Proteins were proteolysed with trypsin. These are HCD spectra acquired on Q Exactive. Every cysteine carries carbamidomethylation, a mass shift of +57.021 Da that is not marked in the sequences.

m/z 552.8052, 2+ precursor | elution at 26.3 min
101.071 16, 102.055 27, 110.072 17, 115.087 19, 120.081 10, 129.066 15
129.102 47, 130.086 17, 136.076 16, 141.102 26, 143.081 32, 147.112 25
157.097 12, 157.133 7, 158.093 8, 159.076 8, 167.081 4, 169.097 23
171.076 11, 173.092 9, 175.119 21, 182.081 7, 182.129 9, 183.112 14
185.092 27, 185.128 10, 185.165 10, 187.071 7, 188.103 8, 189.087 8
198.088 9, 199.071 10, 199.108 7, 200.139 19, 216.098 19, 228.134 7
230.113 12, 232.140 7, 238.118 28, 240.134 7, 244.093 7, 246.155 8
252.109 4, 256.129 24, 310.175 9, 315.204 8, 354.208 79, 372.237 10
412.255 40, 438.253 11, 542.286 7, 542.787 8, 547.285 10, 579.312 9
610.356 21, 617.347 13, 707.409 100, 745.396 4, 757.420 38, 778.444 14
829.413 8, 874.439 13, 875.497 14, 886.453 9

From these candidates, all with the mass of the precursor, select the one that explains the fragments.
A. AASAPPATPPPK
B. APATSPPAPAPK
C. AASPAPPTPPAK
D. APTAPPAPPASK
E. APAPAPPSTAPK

The answer is AASPAPPTPPAK, option C. A count of matched b and y ions gives 8 for A, 5 for B, 11 for C, 2 for D and 4 for E.

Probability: 0.99
Peak annotations: 147.112 y(1) +K, 315.204 y(3) +PA, 412.255 y(4) +P, 610.356 y(6) +PT, 707.409 y(7) +P, 354.208 y(7) 2+, 778.444 y(8) +A, 875.497 y(9) +P, 438.253 y(9) 2+, 143.081 b(2) +AA, 230.113 b(3) +S, 129.102 y(1)-H2O, 130.086 y(1)-NH3, 200.139 y(2)-H2O, 115.087 a(2), 238.118 int. ASP-H2O, 256.129 int. ASP